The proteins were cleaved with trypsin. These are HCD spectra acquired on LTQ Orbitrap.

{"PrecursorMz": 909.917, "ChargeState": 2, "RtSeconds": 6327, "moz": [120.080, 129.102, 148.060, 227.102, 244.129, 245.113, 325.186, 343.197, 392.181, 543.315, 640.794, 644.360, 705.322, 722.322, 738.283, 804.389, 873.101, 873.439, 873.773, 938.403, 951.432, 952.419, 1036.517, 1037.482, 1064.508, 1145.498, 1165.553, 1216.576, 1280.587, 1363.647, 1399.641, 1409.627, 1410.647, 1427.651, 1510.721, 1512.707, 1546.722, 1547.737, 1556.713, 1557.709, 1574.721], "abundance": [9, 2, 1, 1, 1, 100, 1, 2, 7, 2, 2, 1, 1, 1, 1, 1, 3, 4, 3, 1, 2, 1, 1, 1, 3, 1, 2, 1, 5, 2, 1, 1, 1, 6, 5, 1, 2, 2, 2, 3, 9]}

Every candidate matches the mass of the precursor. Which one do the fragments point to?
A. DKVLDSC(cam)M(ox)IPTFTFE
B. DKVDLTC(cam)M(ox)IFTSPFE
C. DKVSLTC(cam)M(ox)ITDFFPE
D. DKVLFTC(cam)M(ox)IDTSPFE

Candidate C. Matched b and y ions per candidate: 3 for A, 5 for B, 15 for C and 5 for D.

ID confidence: 0.99
Matched peaks:
ion	m/z
y1	148.060
y2	245.113
y3	392.181
b2	244.129
b3	343.197
b5	543.315
b6	644.360
b7	804.389
b8	951.432
b9	1064.508
b10	1165.553
b11	1280.587
b11 2+	640.794
b12	1427.651
b13	1574.721
b2-NH3	227.102
b3-H2O	325.186
b12-CH4SO	1363.647
b12-H2O 2+	705.322
b13-CH4SO	1510.721
b13-H2O	1556.713
a9	1036.517
a13	1546.722
imm. F	120.080
a13 iso1	1547.737
b13-H2O iso1	1557.709